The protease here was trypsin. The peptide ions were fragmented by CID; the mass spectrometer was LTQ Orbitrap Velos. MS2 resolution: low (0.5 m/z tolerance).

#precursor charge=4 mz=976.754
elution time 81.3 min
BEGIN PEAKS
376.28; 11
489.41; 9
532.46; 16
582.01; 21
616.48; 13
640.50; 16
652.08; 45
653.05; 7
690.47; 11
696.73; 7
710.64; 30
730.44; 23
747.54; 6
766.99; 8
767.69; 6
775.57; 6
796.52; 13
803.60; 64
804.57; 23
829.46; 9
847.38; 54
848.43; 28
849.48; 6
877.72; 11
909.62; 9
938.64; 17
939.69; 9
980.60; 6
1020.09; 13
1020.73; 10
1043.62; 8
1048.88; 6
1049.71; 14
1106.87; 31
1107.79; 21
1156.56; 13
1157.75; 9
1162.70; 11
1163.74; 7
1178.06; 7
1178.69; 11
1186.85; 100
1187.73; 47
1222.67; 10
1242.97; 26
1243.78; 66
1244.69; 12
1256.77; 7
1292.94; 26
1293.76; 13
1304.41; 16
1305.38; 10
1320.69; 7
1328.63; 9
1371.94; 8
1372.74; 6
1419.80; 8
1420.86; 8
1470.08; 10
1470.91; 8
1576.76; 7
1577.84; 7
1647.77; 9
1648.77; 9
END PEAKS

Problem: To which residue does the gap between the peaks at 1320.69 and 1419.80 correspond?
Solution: Delta = 99.11; match: valine (V) (residue mass 99.07).

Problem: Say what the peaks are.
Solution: 847.38 is y8, 640.50 is y9^2, 696.73 is y10^2, 747.54 is y11^2, 877.72 is y13^2, 1048.88 is y16^2, 1106.87 is y17^2, 1186.85 is y18^2, 1242.97 is y19^2, 1292.94 is y20^2, 1328.63 is y21^2, 1371.94 is y22^2, 1470.08 is y24^2, 376.28 is b1, 489.41 is b2, 690.47 is b5, 803.60 is b6, 532.46 is b8^2, 1162.70 is b9, 582.01 is b9^2, 1320.69 is b11, 1419.80 is b12, 710.64 is b12^2, 766.99 is b13^2, 1256.77 is b21^2, 1304.41 is b22-18^2, 775.57 is a6, 938.64 is a7, 829.46 is y19^3 or y8-18, 804.57 is b6 13C, 848.43 is y8 13C, 1163.74 is b9 13C

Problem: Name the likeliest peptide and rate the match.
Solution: [iTRAQ8plex]-ALSGGLYPVSAVLC[Carbamidomethyl]DDDIM[Oxidation]LTIK[iTRAQ8plex]PGEHGSTY
Confidence in the match: 0.99
Also possible: none